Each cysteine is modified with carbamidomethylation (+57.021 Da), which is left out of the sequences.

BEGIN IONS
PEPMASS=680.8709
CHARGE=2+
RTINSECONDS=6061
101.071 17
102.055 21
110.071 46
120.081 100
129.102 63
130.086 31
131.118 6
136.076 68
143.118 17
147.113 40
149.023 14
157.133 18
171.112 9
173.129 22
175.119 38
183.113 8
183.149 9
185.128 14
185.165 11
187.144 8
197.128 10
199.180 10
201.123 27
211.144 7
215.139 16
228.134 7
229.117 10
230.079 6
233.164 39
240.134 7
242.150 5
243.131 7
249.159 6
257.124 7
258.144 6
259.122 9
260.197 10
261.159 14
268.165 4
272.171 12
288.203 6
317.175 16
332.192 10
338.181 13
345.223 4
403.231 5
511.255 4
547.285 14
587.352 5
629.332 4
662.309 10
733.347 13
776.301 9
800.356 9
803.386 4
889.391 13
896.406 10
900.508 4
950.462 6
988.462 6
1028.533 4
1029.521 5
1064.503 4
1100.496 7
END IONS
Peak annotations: 147.113 [y1+ +K], 260.197 [y2+ +I], 776.301 [b6+], 889.391 [b7+ +L], 988.462 [b8+ +V], 129.102 [y1-H2O+], 130.086 [y1-NH3+], 110.071 [imm. H], 136.076 [imm. Y]
Suggested sequence: M(ox)NHYDVLVLIK (confident, 98%)
PTMs: oxidation on M1 | Precursor error: +3.8 ppm | Explained intensity: 30% | Cleavages seen: 5 of 10 | Species: Schistosoma mansoni
Likely co-fragmented peptide: FLGFYADGSAGQK (2+), giving 261.159 [b2+], 332.192 [y3+], 403.231 [y4+], 547.285 [y6+], 662.309 [y7+], 733.347 [y8+], 896.406 [y9+], 1100.496 [y11+]

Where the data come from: Sample from Schistosoma mansoni. The sample: material: male posterior third (back end); time: adult, 45 days after mouse infection; sex: male. Digestion enzyme: trypsin.